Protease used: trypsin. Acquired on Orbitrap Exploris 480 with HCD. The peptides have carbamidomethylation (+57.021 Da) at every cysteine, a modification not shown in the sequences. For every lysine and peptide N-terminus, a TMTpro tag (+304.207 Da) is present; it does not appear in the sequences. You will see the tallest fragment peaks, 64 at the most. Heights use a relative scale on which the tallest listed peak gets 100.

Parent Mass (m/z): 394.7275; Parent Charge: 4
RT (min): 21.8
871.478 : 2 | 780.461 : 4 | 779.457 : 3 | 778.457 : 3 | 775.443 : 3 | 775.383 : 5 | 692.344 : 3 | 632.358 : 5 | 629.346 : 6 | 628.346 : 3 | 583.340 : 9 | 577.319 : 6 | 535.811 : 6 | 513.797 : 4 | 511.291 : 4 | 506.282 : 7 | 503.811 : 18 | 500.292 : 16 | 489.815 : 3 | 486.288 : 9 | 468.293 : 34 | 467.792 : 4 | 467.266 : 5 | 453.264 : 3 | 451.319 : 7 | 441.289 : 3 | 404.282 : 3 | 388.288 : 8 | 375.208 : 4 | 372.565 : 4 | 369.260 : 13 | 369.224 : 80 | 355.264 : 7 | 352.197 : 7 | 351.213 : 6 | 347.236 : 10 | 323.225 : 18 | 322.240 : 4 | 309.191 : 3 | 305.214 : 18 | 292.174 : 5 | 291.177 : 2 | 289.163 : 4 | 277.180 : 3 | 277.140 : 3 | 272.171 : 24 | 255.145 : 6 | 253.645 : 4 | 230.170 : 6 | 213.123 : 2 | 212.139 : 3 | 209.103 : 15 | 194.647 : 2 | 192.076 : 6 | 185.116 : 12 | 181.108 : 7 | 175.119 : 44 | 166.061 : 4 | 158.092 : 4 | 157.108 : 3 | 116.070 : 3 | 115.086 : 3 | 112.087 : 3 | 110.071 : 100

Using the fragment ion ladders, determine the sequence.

Precursor neutral mass is 1574.881 Da (m/z 394.7275, charge state 4+).

From the C-terminus, the y series, with water plus one proton (19.018) as its origin:
y1 175.119: +156.101 = R
y2 272.171: +97.052 = P
y3 369.224: +97.053 = P
y4 506.282: +137.058 = H
y5 577.319: +71.037 = A
y6 692.344: +115.025 = D
From the end of the y ladder to the whole peptide (MH+): 883.54 = a gap that could be K(+304.21) + M(+15.99), after taking off the terminal +304.21

Sequence with mass gaps: [883.54]DAHPPR.

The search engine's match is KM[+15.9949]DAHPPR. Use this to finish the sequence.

883.54 Da is [+304.2071]-K[+304.2071]M[+15.9949], whose residues add up to 883.545.
Total: 1574.885 Da calculated, 1574.881 Da from the precursor.

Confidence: 99%
Assignments: 110.071 (imm(H)), 112.087 (imm(R-NH3)), 157.108 (y1-H2O), 158.092 (y1-NH3), 175.119 (y1), 181.108 (internal AH-CO), 185.116 (y3++), 209.103 (internal AH), 253.645 (y4++), 255.145 (y2-NH3), 272.171 (y2), 289.163 (y5++), 305.214 (tag ion), 351.213 (y3-H2O), 352.197 (y3-NH3), 369.224 (y3), 369.260 (b1++), 500.292 (b3++), 506.282 (y4), 535.811 (b4++), 577.319 (y5), 692.344 (y6), 775.383 (y7-CH4SO)